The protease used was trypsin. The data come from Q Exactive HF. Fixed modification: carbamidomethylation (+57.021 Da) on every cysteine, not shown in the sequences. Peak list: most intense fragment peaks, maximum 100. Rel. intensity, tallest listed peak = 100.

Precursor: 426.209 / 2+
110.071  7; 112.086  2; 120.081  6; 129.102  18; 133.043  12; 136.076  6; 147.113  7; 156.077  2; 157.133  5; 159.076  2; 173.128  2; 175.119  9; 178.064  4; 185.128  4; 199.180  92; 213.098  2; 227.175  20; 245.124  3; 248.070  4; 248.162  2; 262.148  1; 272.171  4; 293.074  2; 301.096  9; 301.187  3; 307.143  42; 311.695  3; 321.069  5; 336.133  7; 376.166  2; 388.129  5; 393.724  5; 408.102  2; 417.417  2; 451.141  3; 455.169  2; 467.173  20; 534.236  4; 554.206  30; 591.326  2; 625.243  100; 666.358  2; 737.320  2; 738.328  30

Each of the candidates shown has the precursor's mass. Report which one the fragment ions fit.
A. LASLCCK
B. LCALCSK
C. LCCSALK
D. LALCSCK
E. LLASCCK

Option E: LLASCCK. Matching b and y ions: 5 for A, 2 for B, 2 for C, 5 for D and 7 for E.

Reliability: very strong, 99%
Peak assignments: y5 (625.24), a2 (199.18), y2 (307.14), y4 (554.21), y6 (738.33), y3 (467.17), b2 (227.18), y1-H2O (129.10), imm(C(cam)) (133.04), y1 (147.11), int. CC (321.07), int. LA-CO (157.13), int. SC (248.07), int. LA (185.13), int. SCC (408.10), int. AS (159.08), int. CC-CO (293.07)